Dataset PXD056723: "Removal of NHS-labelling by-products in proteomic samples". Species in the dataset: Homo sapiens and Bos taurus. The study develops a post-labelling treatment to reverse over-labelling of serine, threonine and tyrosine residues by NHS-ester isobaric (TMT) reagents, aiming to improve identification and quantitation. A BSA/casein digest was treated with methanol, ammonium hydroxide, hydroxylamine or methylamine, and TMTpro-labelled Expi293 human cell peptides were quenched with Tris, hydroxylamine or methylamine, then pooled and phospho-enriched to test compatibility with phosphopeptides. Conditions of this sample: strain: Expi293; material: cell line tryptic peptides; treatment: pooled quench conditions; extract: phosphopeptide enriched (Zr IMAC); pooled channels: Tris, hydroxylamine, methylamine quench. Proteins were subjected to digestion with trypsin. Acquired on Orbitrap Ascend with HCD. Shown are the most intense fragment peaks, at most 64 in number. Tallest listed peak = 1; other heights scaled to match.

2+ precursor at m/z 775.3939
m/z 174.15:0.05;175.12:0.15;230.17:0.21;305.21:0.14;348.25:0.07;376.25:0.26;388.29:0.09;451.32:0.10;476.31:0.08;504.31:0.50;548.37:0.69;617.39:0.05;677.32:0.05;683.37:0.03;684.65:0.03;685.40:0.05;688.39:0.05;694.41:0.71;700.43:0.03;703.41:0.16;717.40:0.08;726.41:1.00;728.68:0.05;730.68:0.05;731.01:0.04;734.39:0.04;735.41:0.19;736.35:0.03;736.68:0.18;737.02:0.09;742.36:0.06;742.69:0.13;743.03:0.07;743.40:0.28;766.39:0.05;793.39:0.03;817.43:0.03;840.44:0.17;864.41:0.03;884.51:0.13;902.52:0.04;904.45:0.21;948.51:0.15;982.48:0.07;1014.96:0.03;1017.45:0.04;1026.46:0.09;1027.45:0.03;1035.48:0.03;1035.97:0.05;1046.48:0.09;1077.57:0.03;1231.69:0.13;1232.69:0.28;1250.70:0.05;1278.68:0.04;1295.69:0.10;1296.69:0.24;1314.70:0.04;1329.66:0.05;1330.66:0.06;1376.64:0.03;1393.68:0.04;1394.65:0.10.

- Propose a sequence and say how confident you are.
  1. [TMTpro]-AQPSM[Oxidation]S[Phospho]PK[TMTpro] (prob. 99%)

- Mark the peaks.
  m/z 726.41: precursor-H3PO4(2+)
m/z 548.37: y2
m/z 504.31: b2
m/z 743.40: precursor-CH4SO(2+)
m/z 376.25: b1
m/z 904.45: b6-H3PO4
m/z 948.51: y6-H3PO4
m/z 305.21: intact tag
m/z 451.32: y1
m/z 1046.48: y6
m/z 476.31: a2
m/z 348.25: a1
m/z 982.48: y6-CH4SO
m/z 688.39: b4
m/z 617.39: y3-H3PO4
m/z 766.39: precursor-H2O(2+)
m/z 1035.48: b7-CH4SO

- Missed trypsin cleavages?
  No.

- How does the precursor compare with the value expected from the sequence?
  That is an error of -8.8 ppm, since the calculated m/z is 775.4007.

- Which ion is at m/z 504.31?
  The peak at m/z 504.31 is assigned to b2, which represents the first 2 residues (AQ), charge 1+.